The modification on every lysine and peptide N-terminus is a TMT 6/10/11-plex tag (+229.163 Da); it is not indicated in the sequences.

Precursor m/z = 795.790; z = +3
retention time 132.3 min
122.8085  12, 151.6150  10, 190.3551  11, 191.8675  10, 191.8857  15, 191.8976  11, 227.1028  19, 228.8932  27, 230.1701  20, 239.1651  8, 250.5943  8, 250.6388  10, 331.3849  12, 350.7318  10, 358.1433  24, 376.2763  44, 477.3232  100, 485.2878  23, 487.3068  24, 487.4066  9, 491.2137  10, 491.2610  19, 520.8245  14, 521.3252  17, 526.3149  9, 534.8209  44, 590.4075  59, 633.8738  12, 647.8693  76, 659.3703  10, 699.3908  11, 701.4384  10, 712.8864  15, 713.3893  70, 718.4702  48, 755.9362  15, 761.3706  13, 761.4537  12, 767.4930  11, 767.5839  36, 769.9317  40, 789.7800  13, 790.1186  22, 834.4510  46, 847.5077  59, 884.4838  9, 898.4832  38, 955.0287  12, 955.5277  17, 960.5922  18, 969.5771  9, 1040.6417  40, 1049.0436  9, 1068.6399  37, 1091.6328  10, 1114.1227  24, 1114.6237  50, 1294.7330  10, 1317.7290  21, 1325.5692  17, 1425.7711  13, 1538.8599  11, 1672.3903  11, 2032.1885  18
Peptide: QVRPASTVPEMIEQLTK [98%]
Theoretical neutral mass: 2384.3503 Da
Backbone bonds with an ion: 9 of 16
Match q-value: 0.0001
Observed mass: 2384.348 Da
Annotation: y_2 477.3232 | b_10^2 647.8693 | b_11^2 713.3893 | y_5 847.5077 | y_3 590.4075 | y_4 718.4702 | b_13^2 834.4510 | y_1 376.2763 | b_8^2 534.8209 | a_8 1040.6417 | b_12^2 769.9317 | b_14^2 898.4832 | b_8 1068.6399 | int PEM 358.1433 | b_7^2 485.2878 | prec-NH3^3 790.1186 | y_9 1317.7290 | intact tag 230.1701 | int PE 227.1028 | y_6 960.5922 | b_15^2+i 955.5277 | b_11 1425.7711 | prec-H2O^3 789.7800 | b_15^2 955.0287 | b_12 1538.8599 | y_4-NH3 701.4384 | y_4-H2O^2 350.7318 | b_10 1294.7330 | y_7 1091.6328 | y_9^2 659.3703 | b_7 969.5771 | y_2^2 239.1651

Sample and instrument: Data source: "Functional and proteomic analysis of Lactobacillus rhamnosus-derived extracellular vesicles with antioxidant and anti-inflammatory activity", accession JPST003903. Biological source: Lacticaseibacillus rhamnosus. Recorded for this sample: strain: BS-Pro-8 (KCTC 15876BP); material: bacterial vesicles (extracellular vesicles and cell-derived vesicles, pooled); method: TMT 6-plex, nano-LC C18, Orbitrap Exploris 480; tmt channels: extracellular vesicles and cell-derived vesicles. The proteins had been digested by trypsin. MS/MS fragmentation: HCD.